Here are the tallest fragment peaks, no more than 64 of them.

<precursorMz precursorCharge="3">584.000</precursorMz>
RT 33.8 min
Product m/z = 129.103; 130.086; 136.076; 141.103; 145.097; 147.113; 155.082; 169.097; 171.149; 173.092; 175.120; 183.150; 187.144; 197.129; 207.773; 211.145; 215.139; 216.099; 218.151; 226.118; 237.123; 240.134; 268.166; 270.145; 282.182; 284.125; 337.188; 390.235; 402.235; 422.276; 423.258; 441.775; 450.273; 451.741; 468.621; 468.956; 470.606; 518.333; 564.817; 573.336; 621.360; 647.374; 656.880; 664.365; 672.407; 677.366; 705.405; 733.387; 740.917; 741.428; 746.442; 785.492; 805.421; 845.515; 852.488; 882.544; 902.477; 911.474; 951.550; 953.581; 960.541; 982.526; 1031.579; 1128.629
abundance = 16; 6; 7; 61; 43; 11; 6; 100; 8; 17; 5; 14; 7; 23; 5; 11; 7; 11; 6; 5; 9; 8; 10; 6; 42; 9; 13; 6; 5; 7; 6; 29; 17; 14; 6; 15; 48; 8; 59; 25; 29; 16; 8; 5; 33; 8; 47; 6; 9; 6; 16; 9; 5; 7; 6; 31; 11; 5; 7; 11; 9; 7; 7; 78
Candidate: TAPAPALPADVVEKTAAK
Confidence: 0.99
Modified residues: none | Molecular formula: C78H132N20O25 | Intensity explained: 46%
Identified fragments: 147.113 y1+, 218.151 y2+, 145.097 y3++, 390.235 y4+, 518.333 y5+, 647.374 y6+, 746.442 y7+, 845.515 y8+, 423.258 y8++, 960.541 y9+, 1031.579 y10+, 1128.629 y11+, 564.817 y11++, 621.360 y12++, 656.880 y13++, 705.405 y14++, 740.917 y15++, 173.092 b2+, 270.145 b3+, 129.103 y1-H2O+, 130.086 y1-NH3+, 155.082 b2-H2O+, 240.134 int. APA, 282.182 int. PAL, 284.125 int. PAD, 337.188 int. APAP, 450.273 int. PAPAL
Likely also present: LTAPIVGAGAVAK (2+), giving 215.139 b2+, 573.336 y7+, 672.407 y8+, 785.492 y9+, 882.544 y10+, 953.581 y11+

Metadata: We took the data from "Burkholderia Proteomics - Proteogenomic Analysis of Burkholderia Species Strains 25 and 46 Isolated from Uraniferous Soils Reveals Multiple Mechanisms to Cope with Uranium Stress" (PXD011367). Species: Burkholderia sp. H5.7(2011). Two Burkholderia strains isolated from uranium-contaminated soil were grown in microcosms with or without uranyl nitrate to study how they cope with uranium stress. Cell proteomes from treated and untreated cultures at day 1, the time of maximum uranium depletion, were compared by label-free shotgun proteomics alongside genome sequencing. Recorded for this sample: strain: SRS-46; genome: SAMN08567954; material: cells; treatment: uranyl nitrate; dose: 1000 µM uranium; time: 1 day; medium: 4 M medium with 0.04% yeast extract. Proteins were cut into peptides with trypsin. Source instrument: Q Exactive.